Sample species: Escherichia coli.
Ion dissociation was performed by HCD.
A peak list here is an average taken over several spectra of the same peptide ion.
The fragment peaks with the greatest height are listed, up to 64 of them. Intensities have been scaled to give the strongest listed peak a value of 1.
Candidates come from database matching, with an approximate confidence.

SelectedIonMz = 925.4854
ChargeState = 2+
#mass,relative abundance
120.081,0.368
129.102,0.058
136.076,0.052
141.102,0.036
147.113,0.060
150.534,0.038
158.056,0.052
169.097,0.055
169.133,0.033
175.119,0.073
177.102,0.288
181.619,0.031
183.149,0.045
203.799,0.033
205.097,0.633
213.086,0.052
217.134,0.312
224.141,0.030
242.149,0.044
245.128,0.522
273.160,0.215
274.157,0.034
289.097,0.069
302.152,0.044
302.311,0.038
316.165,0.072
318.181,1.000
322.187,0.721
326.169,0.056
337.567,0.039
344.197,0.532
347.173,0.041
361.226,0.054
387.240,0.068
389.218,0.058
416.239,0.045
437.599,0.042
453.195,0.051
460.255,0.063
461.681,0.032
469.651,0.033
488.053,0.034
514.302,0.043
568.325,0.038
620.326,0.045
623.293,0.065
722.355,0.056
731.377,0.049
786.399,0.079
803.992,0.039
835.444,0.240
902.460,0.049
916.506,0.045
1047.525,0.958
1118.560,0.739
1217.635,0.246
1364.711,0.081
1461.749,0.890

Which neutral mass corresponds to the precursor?
Multiplying (m/z − 1.00728) by 2 gives a neutral mass of 1848.956 Da.

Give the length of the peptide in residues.
Residue count: 16.

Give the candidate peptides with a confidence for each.
* GFLAPFVAPDIVWDFR (99%)

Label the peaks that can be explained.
{"175.119": "y1 +R", "322.187": "y2 +F", "623.293": "y4 +WD", "722.355": "y5 +V", "835.444": "y6 +I", "1047.525": "y8 +PD", "1118.560": "y9 +A", "1217.635": "y10 +V", "1364.711": "y11 +F", "1461.749": "y12 +P", "731.377": "y12++", "205.097": "b2 +GF", "318.181": "b3 +L", "389.218": "b4 +A", "177.102": "a2", "361.226": "a4", "141.102": "int(AP-CO)", "169.097": "int(AP)", "213.086": "int(PD)", "217.134": "int(PF-CO)", "245.128": "int(PF)", "316.165": "int(APF)", "326.169": "int(PDI)", "344.197": "int(PFV)", "120.081": "F immonium"}

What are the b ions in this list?
b2, b3 and b4.